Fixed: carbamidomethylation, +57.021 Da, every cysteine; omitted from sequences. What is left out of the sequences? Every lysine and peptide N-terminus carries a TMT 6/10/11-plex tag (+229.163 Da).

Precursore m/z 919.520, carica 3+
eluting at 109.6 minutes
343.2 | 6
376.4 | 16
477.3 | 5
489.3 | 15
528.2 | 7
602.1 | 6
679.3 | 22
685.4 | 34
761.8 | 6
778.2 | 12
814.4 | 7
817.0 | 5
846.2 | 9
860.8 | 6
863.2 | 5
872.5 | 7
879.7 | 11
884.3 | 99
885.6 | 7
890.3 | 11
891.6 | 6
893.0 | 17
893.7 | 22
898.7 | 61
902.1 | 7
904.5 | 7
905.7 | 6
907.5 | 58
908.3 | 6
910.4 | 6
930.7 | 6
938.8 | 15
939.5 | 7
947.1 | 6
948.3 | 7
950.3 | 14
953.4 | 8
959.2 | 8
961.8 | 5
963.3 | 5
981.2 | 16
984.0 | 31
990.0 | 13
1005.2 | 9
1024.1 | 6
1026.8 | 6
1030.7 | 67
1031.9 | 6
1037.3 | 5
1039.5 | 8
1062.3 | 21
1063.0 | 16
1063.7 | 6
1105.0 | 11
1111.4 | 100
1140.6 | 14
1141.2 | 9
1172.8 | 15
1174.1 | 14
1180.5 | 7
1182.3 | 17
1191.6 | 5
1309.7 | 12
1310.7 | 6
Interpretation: SPQLGVQAGLEPILSSATVDSTK
Confidence: probable, 90%
PTMs: only the fixed ones; Formula: C115[13C]8H208N28[15N]2O40; Monoisotopic mass: 2755.5373 Da; Bond coverage: 9 of 22; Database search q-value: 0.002; Source protein: Ankyrin repeat and LEM domain-containing protein 2 (Ankle2, Q6P1H6); Species: Mus musculus
Peak annotations: [(376.4, "y1"), (477.3, "y2"), (679.3, "y4"), (879.7, "y6"), (950.3, "y7"), (1180.5, "b10"), (1309.7, "b11"), (817.0, "b14++"), (990.0, "b18++"), (1140.6, "b21++"), (930.7, "b17-H2O++"), (981.2, "b18-H2O++"), (1030.7, "b19-H2O++"), (1182.3, "b22-H2O++"), (1310.7, "b11 isotope")]

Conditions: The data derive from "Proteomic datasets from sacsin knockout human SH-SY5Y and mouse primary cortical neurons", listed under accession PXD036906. Species: Mus musculus. Enzyme used for proteolysis: trypsin. Spectra were acquired by CID fragmentation. The fragment scans are low resolution (about ±0.5 m/z).